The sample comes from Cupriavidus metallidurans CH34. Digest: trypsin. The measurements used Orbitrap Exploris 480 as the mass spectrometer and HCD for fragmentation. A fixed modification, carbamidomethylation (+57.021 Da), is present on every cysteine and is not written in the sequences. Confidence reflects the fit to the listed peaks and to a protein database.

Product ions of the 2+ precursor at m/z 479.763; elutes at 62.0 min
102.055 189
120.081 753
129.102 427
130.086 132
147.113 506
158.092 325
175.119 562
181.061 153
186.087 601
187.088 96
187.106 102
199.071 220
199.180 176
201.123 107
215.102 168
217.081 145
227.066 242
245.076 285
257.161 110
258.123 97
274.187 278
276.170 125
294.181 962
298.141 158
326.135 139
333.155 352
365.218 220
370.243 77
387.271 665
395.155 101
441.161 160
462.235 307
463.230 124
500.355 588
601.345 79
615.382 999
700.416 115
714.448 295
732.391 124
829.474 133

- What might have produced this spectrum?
  EDVDILVR
Match confidence: 0.99

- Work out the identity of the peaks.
  102.055 a1+, 158.092 y1-NH3+, 175.119 y1+, 187.106 DV-CO internal, 215.102 DV internal, 217.081 a2+, 227.066 b2-H2O+, 245.076 b2+, 257.161 y2-NH3+, 274.187 y2+, 326.135 b3-H2O+, 370.243 y3-NH3+, 387.271 y3+, 441.161 b4-H2O+, 500.355 y4+, 615.382 y5+, 714.448 y6+, 829.474 y7+

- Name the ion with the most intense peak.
  The ion at m/z 615.382 is y5+, corresponding to the last 5 residues (DILVR), charge 1+.

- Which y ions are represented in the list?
  y1, y2, y3, y4, y5, y6 and y7.

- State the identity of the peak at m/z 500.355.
  m/z 500.355 represents y4+, namely the last 4 residues (ILVR), charge 1+.

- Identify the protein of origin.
  Citrate lyase beta subunit (CitE) (Rmet_2490, Q1LKF9), residues 94 to 101.